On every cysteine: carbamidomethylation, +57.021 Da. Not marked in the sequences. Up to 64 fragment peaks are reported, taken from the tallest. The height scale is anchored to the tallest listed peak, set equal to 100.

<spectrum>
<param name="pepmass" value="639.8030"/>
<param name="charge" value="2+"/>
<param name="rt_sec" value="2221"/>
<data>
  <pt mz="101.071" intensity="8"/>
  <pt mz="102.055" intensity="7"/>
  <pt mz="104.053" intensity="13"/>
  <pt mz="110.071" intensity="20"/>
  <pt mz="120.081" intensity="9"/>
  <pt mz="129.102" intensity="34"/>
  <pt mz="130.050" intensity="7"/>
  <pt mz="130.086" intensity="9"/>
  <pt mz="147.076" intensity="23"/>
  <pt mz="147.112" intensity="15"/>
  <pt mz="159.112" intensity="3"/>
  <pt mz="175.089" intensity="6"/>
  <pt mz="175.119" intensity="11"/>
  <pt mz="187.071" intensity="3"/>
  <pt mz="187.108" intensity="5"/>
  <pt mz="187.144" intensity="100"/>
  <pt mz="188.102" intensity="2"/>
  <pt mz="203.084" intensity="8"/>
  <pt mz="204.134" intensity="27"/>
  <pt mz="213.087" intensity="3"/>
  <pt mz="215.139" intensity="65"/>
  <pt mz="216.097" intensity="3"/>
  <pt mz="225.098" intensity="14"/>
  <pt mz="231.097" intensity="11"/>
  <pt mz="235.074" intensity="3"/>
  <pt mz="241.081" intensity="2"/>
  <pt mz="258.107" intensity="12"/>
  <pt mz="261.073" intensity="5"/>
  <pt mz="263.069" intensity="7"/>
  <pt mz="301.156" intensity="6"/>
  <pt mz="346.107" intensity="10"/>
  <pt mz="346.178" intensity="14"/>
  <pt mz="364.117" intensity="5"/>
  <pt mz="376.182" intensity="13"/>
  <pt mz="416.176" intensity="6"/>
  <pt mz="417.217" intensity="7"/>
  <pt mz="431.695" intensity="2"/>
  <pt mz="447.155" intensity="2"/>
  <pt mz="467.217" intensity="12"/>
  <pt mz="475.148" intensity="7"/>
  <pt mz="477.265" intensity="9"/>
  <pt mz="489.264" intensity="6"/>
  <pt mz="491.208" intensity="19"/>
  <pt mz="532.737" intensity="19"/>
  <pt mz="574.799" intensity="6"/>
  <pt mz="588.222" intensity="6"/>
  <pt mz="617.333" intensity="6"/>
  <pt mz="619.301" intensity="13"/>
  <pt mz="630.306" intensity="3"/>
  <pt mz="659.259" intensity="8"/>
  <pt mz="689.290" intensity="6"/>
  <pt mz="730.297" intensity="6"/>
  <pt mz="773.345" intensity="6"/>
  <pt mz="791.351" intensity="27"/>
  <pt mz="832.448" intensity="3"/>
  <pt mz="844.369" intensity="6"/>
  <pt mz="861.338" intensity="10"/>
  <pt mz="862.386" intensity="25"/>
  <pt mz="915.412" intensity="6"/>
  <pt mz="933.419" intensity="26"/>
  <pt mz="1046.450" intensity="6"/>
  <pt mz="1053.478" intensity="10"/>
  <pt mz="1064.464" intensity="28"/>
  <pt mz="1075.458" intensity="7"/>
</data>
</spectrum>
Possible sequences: {"TLMAAGDKDGDGK": "99%"}
PTMs: none
Chemical formula: C51H87N15O21S
Calculated mass: 1277.5922 Da
Matched intensity: 67%
Bond coverage: 9 of 12
Neutral mass: 1277.591 Da
Stretches of unproven order: T1-L2, G6-D7, G10-D11
Identified fragments: 147.112 y1+, 204.134 y2+, 376.182 y4+, 491.208 y5+, 619.301 y6+, 791.351 y8+, 862.386 y9+, 431.695 y9++, 933.419 y10+, 467.217 y10++, 1064.464 y11+, 532.737 y11++, 215.139 b2+, 346.178 b3+, 417.217 b4+, 1075.458 b11+, 129.102 y1-H2O+, 130.086 y1-NH3+, 187.108 y2-NH3+, 773.345 y8-H2O+, 844.369 y9-H2O+, 915.412 y10-H2O+, 1046.450 y11-H2O+, 187.144 a2+, 175.089 int(MA-CO), 203.084 int(MA), 416.176 int(GDKD), 104.053 imm M

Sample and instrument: The study's record names Macaca mulatta and Rattus norvegicus. Sample conditions: material: dorsolateral prefrontal cortex; time: 19.5 years of age; age group: aged, low tau phosphorylation; extract: heat-stable fraction, total lysate (unenriched). The protein sample was treated with trypsin for digestion. The mass spectrometer was Q Exactive.